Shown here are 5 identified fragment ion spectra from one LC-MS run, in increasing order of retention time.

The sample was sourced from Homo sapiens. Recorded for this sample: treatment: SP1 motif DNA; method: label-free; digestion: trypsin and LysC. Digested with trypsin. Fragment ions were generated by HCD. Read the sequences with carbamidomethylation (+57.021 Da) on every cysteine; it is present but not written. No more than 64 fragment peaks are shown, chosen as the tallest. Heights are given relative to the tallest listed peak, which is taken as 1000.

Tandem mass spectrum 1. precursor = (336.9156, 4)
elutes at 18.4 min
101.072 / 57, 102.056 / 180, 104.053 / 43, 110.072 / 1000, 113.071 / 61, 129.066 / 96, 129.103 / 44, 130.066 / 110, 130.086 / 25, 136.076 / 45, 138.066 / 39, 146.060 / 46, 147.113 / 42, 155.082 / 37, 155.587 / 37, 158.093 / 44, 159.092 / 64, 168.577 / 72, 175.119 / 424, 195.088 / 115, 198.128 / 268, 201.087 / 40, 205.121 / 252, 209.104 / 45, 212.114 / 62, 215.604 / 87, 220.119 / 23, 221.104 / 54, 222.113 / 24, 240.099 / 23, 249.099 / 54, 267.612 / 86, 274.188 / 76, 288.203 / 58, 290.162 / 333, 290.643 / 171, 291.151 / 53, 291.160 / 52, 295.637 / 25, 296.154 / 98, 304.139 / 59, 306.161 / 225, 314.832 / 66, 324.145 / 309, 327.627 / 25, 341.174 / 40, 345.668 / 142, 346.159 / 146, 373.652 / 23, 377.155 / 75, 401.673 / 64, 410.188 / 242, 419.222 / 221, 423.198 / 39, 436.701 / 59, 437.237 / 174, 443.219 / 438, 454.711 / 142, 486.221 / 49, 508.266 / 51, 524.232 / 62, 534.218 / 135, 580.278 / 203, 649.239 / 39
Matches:
#1 HWLAEQHHMR (almost certain, 99%)
Mods: none
Mass error: +2.0 ppm
Cleavages seen: 7 of 9
Species: Homo sapiens
Precursor neutral mass: 1343.633 Da
Residues whose order the peaks leave open: H1-W2, E5-Q6
Fragment annotation: 175.119 y1+ | 306.161 y2+ | 443.219 y3+ | 222.113 y3++ | 580.278 y4+ | 290.643 y4++ | 454.711 y7++ | 341.174 y8+++ | 324.145 b2+ | 437.237 b3+ | 508.266 b4+ | 158.093 y1-NH3+ | 346.159 y5-NH3++ | 410.188 y6-H2O++ | 419.222 b3-H2O+ | 296.154 a2+ | 201.087 internal-AE | 101.072 Q immonium | 102.056 E immonium | 104.053 M immonium | 110.072 H immonium | 159.092 W immonium

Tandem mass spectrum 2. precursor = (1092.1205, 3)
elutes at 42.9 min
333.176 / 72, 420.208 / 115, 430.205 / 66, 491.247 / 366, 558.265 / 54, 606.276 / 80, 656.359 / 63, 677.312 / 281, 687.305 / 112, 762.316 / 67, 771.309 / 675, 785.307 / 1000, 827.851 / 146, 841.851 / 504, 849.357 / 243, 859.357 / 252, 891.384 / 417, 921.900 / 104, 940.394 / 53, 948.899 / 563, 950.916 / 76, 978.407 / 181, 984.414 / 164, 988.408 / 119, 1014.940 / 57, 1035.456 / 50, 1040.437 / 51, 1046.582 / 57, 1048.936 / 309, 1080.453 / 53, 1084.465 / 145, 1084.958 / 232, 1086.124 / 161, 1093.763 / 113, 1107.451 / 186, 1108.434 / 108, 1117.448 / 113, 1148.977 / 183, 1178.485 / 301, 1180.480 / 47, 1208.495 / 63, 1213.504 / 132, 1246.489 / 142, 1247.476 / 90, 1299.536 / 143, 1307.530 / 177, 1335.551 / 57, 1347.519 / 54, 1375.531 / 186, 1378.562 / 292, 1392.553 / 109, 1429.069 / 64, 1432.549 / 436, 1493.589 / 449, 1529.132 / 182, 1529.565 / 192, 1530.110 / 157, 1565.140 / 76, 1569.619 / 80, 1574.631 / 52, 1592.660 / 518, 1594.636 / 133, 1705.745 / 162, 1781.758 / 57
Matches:
#1 SRGEQEGDEEEEGHIVDAEAEEGDADASDAK (almost certain, 99%)
Mods: none
Mass error: +2.9 ppm
Cleavages seen: 23 of 30
Species: Homo sapiens
Precursor neutral mass: 3273.340 Da
Residues whose order the peaks leave open: S1-E4, G7-D8, G23-D24, D29-K31
Fragment annotation: 333.176 y3+ | 420.208 y4+ | 491.247 y5+ | 606.276 y6+ | 677.312 y7+ | 849.357 y9+ | 978.407 y10+ | 1107.451 y11+ | 1178.485 y12+ | 1307.530 y13+ | 1378.562 y14+ | 1493.589 y15+ | 1592.660 y16+ | 1705.745 y17+ | 921.900 y18++ | 1014.940 y20++ | 1208.495 y23++ | 430.205 b4+ | 558.265 b5+ | 687.305 b6+ | 859.357 b8+ | 988.408 b9+ | 1117.448 b10+ | 1246.489 b11+ | 1375.531 b12+ | 1432.549 b13+ | 1569.619 b14+ | 785.307 b14++ | 841.851 b15++ | 1781.758 b16+ | 891.384 b16++ | 948.899 b17++ | 984.414 b18++ | 1048.936 b19++ | 1084.465 b20++ | 1148.977 b21++ | 1213.504 b22++ | 1299.536 b24++ | 1392.553 b26++ | 1574.631 y16-H2O+ | 940.394 b17-NH3++ | 1040.437 b19-NH3++ | 1086.124 p-H2O+++ | 1084.958 b20++ isotope

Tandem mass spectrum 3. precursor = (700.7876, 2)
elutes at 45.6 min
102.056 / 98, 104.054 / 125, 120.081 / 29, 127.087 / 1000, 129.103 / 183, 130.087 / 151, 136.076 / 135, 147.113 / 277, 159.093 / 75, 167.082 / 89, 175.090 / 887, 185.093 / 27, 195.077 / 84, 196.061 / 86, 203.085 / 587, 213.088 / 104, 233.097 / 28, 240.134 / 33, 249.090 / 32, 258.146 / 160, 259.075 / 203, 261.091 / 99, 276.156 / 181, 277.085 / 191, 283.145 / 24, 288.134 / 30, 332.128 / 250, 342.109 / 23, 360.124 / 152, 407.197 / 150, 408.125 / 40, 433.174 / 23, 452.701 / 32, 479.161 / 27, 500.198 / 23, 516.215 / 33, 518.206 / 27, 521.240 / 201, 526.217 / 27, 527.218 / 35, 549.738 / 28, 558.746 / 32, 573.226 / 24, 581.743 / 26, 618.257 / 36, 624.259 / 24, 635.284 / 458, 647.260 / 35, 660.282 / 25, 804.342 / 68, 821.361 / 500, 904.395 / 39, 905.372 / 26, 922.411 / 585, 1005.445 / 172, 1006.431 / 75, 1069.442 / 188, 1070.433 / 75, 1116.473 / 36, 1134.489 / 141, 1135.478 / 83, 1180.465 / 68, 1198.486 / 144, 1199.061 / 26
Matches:
#1 AMEM[Oxidation]TWNNMEK (almost certain, 99%)
Mods: oxidation on M4
Mass error: +2.6 ppm
Cleavages seen: 9 of 10
Species: Homo sapiens
Precursor neutral mass: 1399.561 Da
Residues whose order the peaks leave open: A1-M2
Fragment annotation: 147.113 y1+ | 276.156 y2+ | 407.197 y3+ | 521.240 y4+ | 635.284 y5+ | 821.361 y6+ | 922.411 y7+ | 1069.442 y8+ | 1198.486 y9+ | 203.085 b2+ | 332.128 b3+ | 479.161 b4+ | 129.103 y1-H2O+ | 130.087 y1-NH3+ | 258.146 y2-H2O+ | 618.257 y5-NH3+ | 804.342 y6-NH3+ | 904.395 y7-H2O+ | 452.701 y7-H2O++ | 1005.445 y8-CH4SO+ | 526.217 y8-H2O++ | 1134.489 y9-CH4SO+ | 516.215 b5-CH4SO+ | 175.090 a2+ | 233.097 internal-ME-CO | 249.090 internal-M[Oxidation]T | 259.075 internal-EM[Oxidation]-H2O | 261.091 internal-ME | 277.085 internal-EM[Oxidation] | 288.134 internal-TW | 408.125 internal-MEM[Oxidation] | 102.056 E immonium | 104.054 M immonium | 159.093 W immonium

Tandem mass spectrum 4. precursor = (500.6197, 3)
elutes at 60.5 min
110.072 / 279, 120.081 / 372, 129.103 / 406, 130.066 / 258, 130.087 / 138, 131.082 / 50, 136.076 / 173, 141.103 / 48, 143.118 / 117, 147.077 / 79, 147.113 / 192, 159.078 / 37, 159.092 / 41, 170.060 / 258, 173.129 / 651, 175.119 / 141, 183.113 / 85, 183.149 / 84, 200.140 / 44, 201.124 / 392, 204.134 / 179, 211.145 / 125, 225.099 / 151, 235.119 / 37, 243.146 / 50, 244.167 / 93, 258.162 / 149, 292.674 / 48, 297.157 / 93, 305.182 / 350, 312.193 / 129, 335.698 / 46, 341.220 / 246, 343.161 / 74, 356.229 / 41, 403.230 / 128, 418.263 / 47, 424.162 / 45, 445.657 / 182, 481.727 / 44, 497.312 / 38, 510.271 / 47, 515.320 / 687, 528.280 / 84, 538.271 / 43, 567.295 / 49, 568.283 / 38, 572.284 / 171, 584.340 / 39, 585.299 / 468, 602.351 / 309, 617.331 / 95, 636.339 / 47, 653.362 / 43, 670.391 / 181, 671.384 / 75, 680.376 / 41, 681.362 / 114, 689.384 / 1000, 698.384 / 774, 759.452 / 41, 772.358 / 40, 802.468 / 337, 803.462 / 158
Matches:
#1 KNIGN[Deamidated]GIISSPLTGK (almost certain, 99%)
Mods: deamidation on N5
Mass error: +1.2 ppm
Cleavages seen: 12 of 14
Species: Homo sapiens
Precursor neutral mass: 1498.837 Da
Residues whose order the peaks leave open: K1-N2, G4-N5
Fragment annotation: 147.113 y1+ | 204.134 y2+ | 305.182 y3+ | 418.263 y4+ | 515.320 y5+ | 258.162 y5++ | 602.351 y6+ | 689.384 y7+ | 802.468 y8+ | 243.146 b2+ | 356.229 b3+ | 528.280 b5+ | 585.299 b6+ | 698.384 b7+ | 129.103 y1-H2O+ | 130.087 y1-NH3+ | 201.124 y4-NH3++ | 497.312 y5-H2O+ | 584.340 y6-H2O+ | 292.674 y6-H2O++ | 510.271 b5-H2O+ | 567.295 b6-H2O+ | 680.376 b7-H2O+ | 681.362 b7-NH3+ | 670.391 a7+ | 131.082 internal-TG-CO | 159.078 internal-TG | 183.149 internal-PL-CO | 211.145 internal-PL | 312.193 internal-PLT | 343.161 internal-IGN[Deamidated]G

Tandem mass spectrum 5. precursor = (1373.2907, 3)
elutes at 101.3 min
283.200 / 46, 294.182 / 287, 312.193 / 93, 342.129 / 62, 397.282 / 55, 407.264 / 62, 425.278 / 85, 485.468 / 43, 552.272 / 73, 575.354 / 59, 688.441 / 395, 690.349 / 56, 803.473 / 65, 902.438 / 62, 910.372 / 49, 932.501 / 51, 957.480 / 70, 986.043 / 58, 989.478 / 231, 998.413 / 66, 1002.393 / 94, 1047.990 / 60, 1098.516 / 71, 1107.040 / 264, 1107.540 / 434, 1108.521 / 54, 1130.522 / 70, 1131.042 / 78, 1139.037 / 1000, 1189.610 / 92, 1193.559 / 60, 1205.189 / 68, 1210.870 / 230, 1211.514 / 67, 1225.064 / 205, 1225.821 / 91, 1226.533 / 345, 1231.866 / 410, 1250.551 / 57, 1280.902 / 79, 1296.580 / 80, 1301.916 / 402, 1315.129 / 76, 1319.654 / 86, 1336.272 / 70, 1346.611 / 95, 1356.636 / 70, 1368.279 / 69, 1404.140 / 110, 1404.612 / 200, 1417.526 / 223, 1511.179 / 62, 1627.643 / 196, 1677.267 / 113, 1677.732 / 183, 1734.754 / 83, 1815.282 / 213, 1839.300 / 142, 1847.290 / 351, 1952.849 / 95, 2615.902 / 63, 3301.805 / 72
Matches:
#1 LTPLPEDNSMNVDQDGDPSDRM[Oxidation]EVQEQEEDISSLIR (highly likely, 90%)
Mods: oxidation on M22
Mass error: +3.1 ppm
Cleavages seen: 14 of 35
Species: Homo sapiens
Precursor neutral mass: 4116.850 Da
Residues whose order the peaks leave open: L1-T2, P5-M10, N11-V12, Q14-D15, G16-D17, P18-D20, R21-E26, Q27-E28, S32-R36
Fragment annotation: 575.354 y5+ | 688.441 y6+ | 803.473 y7+ | 932.501 y8+ | 1189.610 y10+ | 989.478 y16++ | 1139.037 y19++ | 1225.064 y21++ | 1346.611 y23++ | 1404.140 y24++ | 1847.290 y32++ | 1301.916 y34+++ | 312.193 b3+ | 425.278 b4+ | 1098.516 b10+ | 902.438 y15-H2O++ | 957.480 y16-CH4SO++ | 1107.040 y19-CH4SO++ | 1130.522 y19-NH3++ | 294.182 b3-H2O+ | 407.264 b4-H2O+ | 397.282 a4+ | 342.129 internal-PED | 552.272 internal-PLPED | 1107.540 y19-CH4SO++ isotope